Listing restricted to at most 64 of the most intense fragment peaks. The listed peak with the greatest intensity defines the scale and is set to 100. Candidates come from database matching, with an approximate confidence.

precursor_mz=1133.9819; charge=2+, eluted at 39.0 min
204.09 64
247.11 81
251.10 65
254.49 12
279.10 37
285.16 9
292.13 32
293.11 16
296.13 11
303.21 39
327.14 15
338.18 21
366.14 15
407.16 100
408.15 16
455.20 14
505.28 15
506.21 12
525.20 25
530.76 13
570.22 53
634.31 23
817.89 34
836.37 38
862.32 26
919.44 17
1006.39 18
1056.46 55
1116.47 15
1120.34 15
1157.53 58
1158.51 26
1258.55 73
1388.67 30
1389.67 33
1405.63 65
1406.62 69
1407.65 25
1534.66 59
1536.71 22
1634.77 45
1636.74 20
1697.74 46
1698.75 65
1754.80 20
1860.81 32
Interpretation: DYQYYEFTTGYSDESDRK
P(correct): 99%
Modified residues: none; Elemental formula: C100H135N23O38; Monoisotopic mass: 2265.9338 Da; Error: +6.8 ppm; Backbone bonds with an ion: 12 of 17; Source protein: Apolipophorin isoform X1 (LOC113521068, A0A6J1X726); Observed mass: 2265.949 Da
What each peak is:
204.09 64 ?
247.11 81 ?
251.10 65 a2
254.49 12 ?
279.10 37 b2
285.16 9 ?
292.13 32 int. YQ
293.11 16 int. YE
296.13 11 ?
303.21 39 y2
327.14 15 int. YY
338.18 21 ?
366.14 15 ?
407.16 100 b3
408.15 16 ?
455.20 14 ?
505.28 15 y4
506.21 12 ?
525.20 25 ?
530.76 13 ?
570.22 53 b4
634.31 23 y5
817.89 34 ?
836.37 38 y7
862.32 26 b6
919.44 17 ?
1006.39 18 ?
1056.46 55 y9
1116.47 15 ?
1120.34 15 ?
1157.53 58 y10
1158.51 26 ?
1258.55 73 y11
1388.67 30 ?
1389.67 33 ?
1405.63 65 y12
1406.62 69 y12 13C
1407.65 25 ?
1534.66 59 y13
1536.71 22 ?
1634.77 45 ?
1636.74 20 ?
1697.74 46 y14
1698.75 65 y14 13C
1754.80 20 ?
1860.81 32 y15

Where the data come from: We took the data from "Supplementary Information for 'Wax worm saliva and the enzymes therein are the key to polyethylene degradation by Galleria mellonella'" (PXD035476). Organism(s): Galleria mellonella. Cleaved with trypsin. These spectra were measured on Q Exactive HF.